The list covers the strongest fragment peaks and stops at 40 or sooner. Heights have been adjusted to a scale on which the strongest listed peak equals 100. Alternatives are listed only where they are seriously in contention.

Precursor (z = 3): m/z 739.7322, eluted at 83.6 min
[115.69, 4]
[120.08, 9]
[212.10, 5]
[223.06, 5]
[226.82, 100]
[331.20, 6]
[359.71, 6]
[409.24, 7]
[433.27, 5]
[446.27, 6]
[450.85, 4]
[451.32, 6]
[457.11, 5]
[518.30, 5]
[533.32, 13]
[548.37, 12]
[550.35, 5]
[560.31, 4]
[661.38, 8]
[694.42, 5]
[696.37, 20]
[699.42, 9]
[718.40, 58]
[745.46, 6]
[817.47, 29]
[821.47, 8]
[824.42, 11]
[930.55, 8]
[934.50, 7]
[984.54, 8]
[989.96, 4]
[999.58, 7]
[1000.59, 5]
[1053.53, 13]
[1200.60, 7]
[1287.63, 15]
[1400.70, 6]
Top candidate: [TMTpro]-LDQGVLSFTQQYSTGLR, probability 0.99
Modifications: a TMTpro tag on the N-terminus; Calculated monoisotopic mass: 2216.1762 Da; Precursor error: -0.6 ppm; Bonds covered: 10 of 16; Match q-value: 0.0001; Precursor neutral mass: 2216.175 Da
Fragment assignments: immonium F (120.08), y4+ (446.27), b2+ (533.32), b3+ (661.38), y6+ (696.37), b4+ (718.40), b5+ (817.47), y7+ (824.42), b6+ (930.55), b7-H2O+ (999.58), y9+ (1053.53), y10+ (1200.60), y11+ (1287.63), y12+ (1400.70)

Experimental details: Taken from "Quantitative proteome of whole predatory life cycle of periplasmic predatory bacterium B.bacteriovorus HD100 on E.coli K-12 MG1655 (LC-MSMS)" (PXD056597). The sample comes from Bdellovibrio bacteriovorus HD100. Conditions of this sample: strain: HD100 and K-12 MG1655; material: cell pellet; genotype: wild type; medium: Ca/HEPES buffer. Protein cleavage by trypsin. Note that the instrument was Orbitrap Fusion Lumos.